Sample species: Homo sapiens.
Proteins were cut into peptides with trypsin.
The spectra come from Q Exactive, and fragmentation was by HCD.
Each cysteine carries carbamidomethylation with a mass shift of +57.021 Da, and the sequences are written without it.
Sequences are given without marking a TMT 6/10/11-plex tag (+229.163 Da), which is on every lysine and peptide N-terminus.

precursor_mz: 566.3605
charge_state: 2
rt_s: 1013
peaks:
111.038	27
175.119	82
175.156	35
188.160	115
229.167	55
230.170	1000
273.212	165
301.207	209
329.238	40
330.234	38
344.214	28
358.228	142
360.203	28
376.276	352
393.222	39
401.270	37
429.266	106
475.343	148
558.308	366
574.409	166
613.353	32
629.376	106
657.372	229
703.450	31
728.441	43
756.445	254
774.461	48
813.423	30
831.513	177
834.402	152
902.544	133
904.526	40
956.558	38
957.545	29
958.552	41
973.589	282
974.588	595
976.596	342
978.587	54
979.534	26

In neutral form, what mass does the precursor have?
Mass (neutral) 1130.706 Da, computed as (m/z − 1.00728) × 2.

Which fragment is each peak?
376.276 y1+; 475.343 y2+; 574.409 y3+; 703.450 y4+; 831.513 y6+; 301.207 b1+; 358.228 b2+; 429.266 b3+; 558.308 b4+; 657.372 b5+; 756.445 b6+; 273.212 a1+; 330.234 a2+; 401.270 a3+; 629.376 a5+; 230.170 intact tag

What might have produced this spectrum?
AGAEVVK
How sure: 0.99

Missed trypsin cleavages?
The peptide contains none.

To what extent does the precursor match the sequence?
-0.1 ppm, based on a calculated m/z of 566.3605.

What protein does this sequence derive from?
Tyrosine--tRNA ligase, cytoplasmic (YARS1, P54577), residues 148 to 154.